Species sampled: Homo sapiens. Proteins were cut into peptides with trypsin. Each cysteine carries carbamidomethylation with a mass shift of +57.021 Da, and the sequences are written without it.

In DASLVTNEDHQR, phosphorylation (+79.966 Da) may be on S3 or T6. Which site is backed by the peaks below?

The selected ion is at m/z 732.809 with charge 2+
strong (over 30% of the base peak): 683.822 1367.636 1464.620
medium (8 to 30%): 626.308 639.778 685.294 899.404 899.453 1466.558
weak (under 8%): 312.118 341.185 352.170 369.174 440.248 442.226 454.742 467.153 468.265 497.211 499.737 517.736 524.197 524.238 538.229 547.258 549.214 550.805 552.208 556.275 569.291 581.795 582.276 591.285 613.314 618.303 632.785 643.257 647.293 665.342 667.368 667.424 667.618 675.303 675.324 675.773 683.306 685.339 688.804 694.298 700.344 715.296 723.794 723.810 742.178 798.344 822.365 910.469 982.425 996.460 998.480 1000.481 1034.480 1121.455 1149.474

Ion(s) b4 at 467.153, y7 at 899.404 and y8 at 998.480: match for S3, no match for T6. The site of modification is S3; the peptide is DAS(ph)LVTNEDHQR.

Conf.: 99%
Identified fragments: 369.17 [b4-H3PO4]; 467.15 [b4]; 499.74 [y8^2+]; 538.23 [y4-NH3]; 556.28 [y9^2+]; 569.29 [b6-H3PO4]; 626.31 [y11-H3PO4^2+]; 639.78 [y10^2+]; 675.30 [y11^2+]; 683.82 [parent-H3PO4^2+]; 723.81 [parent-H2O^2+]; 798.34 [y6]; 899.40 [y7]; 998.48 [y8]; 1464.62 [parent]